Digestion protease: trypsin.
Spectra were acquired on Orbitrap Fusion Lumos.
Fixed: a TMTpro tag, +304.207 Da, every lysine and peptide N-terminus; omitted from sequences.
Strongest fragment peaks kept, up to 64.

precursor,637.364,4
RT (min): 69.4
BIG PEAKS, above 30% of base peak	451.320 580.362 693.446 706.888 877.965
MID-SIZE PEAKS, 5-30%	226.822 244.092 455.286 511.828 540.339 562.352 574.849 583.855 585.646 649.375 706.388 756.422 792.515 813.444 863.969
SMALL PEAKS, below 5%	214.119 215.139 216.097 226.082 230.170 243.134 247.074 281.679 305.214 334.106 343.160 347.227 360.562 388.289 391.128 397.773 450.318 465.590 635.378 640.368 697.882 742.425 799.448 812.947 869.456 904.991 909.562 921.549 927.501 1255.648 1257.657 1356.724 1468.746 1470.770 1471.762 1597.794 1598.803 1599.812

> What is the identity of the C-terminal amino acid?
K (lysine).

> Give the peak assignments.
451.32 (y1 +K), 580.36 (y2 +E), 693.45 (y3 +I), 347.23 (y3²⁺), 792.52 (y4 +V), 921.55 (y5 +E), 397.77 (b2²⁺ +GK), 909.56 (b3 +D), 455.29 (b3²⁺), 511.83 (b4²⁺ +L), 540.34 (b5²⁺ +G), 583.86 (b6²⁺ +S), 649.38 (b7²⁺ +M), 706.89 (b8²⁺ +D), 756.42 (b9²⁺ +V), 813.44 (b10²⁺ +N), 877.97 (b11²⁺ +E), 927.50 (b12²⁺ +V), 562.35 (y2-H2O), 281.68 (y2-H2O²⁺), 574.85 (b6-H2O²⁺), 640.37 (b7-H2O²⁺), 697.88 (b8-H2O²⁺), 869.46 (b11-NH3²⁺), 214.12 (VN internal), 215.14 (IE-CO internal), 216.10 (NE-CO internal), 226.08 (NE-H2O internal), 243.13 (IE internal), 244.09 (NE internal), 247.07 (MD internal), 334.11 (SMD internal), 343.16 (VNE internal), 391.13 (GSMD internal), 305.21 (cleaved tag)

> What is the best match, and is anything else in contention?
#1 GKDLGSMDVNEVIEK	0.99

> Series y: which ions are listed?
y1, y2, y3, y4 and y5.

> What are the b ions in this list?
b2, b3, b4, b5, b6, b7, b8, b9, b10, b11 and b12.